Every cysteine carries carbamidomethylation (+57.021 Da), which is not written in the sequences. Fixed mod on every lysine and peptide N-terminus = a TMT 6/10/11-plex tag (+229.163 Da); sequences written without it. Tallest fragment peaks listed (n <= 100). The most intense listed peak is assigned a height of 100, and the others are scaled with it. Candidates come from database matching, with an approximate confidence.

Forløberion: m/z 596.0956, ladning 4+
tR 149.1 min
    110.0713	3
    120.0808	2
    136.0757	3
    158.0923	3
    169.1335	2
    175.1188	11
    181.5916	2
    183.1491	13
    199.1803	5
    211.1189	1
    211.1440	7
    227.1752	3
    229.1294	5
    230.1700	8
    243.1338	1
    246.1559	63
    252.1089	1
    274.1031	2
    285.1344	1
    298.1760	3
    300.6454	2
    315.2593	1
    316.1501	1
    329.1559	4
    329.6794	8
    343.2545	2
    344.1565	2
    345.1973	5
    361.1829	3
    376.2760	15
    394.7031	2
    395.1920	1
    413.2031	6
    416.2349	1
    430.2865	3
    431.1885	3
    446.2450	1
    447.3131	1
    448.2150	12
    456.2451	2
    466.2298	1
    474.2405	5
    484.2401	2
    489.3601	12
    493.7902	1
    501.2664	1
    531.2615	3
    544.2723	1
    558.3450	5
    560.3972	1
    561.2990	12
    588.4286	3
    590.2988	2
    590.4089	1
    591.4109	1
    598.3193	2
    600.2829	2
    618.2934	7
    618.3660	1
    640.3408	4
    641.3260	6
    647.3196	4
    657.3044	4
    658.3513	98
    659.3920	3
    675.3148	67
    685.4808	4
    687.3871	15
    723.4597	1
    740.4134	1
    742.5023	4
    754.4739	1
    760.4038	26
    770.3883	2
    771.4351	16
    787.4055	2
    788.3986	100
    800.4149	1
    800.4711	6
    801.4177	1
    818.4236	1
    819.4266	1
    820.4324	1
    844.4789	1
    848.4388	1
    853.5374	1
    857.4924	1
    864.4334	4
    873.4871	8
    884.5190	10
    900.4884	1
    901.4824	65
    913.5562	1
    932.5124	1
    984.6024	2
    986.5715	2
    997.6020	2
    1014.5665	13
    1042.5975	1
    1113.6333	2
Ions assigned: 376.2760 -> y1 +K; 489.3601 -> y2 +I; 588.4286 -> y3 +V; 685.4808 -> y4 +P; 742.5023 -> y5 +G; 984.6024 -> y7 +NQ; 343.2545 -> b1 +L; 430.2865 -> b2 +S; 558.3450 -> b3 +Q; 687.3871 -> b4 +E; 800.4711 -> b5 +L; 913.5562 -> b6 +L; 1042.5975 -> b7 +E; 1113.6333 -> b8 +A; 820.4324 -> b12^2; 853.5374 -> y6-NH3; 315.2593 -> a1; 659.3920 -> a4; 110.0713 -> imm. H; 120.0808 -> imm. F; 230.1700 -> intact tag
Proposed peptide: LSQELLEAFHNQGPVIK (90%)
Mods: only the fixed ones
Cleavages seen: 14 of 16
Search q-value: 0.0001
From protein: Small ribosomal subunit protein uS7m (MRPS7, A0A286ZJ25)
Observed mass: 2380.353 Da

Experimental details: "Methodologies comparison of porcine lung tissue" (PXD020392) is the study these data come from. Species: Sus scrofa domesticus. Proteolytic enzyme: trypsin. Instrument = Orbitrap Fusion Lumos; fragmentation = HCD.